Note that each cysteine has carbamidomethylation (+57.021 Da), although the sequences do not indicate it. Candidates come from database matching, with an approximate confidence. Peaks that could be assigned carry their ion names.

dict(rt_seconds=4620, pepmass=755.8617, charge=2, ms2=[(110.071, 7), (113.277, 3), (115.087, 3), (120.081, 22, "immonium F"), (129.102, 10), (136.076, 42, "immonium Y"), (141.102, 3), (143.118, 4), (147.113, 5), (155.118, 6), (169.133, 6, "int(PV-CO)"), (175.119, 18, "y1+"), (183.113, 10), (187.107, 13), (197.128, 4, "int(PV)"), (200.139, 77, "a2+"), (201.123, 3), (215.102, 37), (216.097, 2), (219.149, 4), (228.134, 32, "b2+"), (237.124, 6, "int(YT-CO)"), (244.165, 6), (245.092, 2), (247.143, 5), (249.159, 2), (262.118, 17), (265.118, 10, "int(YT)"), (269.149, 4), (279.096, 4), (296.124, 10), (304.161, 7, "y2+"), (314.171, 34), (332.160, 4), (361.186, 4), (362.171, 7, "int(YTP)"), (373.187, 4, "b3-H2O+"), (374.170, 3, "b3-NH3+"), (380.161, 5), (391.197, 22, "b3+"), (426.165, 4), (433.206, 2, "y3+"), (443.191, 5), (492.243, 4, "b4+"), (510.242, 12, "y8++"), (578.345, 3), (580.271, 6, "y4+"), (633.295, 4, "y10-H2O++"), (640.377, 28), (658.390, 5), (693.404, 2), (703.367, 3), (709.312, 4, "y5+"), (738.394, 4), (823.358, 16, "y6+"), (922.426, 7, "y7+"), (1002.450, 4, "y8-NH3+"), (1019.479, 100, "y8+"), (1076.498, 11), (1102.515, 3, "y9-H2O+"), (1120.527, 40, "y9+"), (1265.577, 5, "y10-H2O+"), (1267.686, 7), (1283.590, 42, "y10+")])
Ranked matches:
#1 NLYTPVNEFEER, probability 0.99
Elemental formula: C67H99N17O23; Precursor error: -0.7 ppm; Share of listed intensity explained: 64%; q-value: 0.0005; Neutral mass: 1509.709 Da; Specificity: one end was not made by the enzyme; Order not shown by the fragments: N1-L2

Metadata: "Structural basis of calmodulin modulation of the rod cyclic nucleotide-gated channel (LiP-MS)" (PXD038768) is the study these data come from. This sample is of Bos taurus origin. Recorded for this sample: material: rod outer segment membranes. The enzyme used for digestion was trypsin. MS instrument: Orbitrap Exploris 480 | fragmentation: HCD.